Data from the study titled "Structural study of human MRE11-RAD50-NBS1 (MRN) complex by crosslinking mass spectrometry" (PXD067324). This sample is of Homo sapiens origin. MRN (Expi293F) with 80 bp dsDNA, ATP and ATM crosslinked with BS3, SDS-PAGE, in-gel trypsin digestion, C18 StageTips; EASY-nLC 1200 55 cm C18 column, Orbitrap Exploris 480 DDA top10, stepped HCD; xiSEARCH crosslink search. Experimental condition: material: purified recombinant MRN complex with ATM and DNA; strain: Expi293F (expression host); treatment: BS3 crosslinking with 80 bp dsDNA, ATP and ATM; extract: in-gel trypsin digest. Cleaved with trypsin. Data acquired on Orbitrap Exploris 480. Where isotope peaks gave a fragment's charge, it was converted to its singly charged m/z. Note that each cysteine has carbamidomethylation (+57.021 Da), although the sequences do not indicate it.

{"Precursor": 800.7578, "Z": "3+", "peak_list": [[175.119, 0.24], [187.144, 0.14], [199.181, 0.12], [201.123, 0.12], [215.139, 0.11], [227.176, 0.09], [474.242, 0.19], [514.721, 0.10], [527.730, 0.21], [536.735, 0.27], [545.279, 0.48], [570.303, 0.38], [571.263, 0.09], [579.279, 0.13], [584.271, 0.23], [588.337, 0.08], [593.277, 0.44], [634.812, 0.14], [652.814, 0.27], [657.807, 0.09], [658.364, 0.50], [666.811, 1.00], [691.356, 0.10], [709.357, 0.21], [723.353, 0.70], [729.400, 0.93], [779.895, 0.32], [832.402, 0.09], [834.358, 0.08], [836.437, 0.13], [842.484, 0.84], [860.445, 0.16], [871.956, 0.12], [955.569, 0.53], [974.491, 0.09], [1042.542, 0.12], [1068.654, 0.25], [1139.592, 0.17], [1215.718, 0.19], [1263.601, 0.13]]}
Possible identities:
1. ISM(+15.99)DHPHHTLFIILALANANR: 98%
Formula: C107H170N32O29S
Precursor mass error: -0.7 ppm
Matched intensity: 79%
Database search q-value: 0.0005
Protein: Serine-protein kinase ATM (ATM, Q13315)
Position in protein: 2548-2568
Species: Homo sapiens
Fragment assignments:
175.12: y1
187.14: int TL-CO
199.18: int II-CO
201.12: b2
215.14: int TL
227.18: int II
474.24: y4
527.73: b9-H2O^2
536.74: b9^2
545.28: y5
584.27: b10-H2O^2
593.28: b10^2
657.81: b11-H2O^2
658.36: y6
666.81: b11^2
723.35: b12^2
729.40: y7
779.90: b13^2
834.36: b7
836.44: b14^2
842.48: y8
871.96: b15^2
955.57: y9
1068.65: y10
1215.72: y11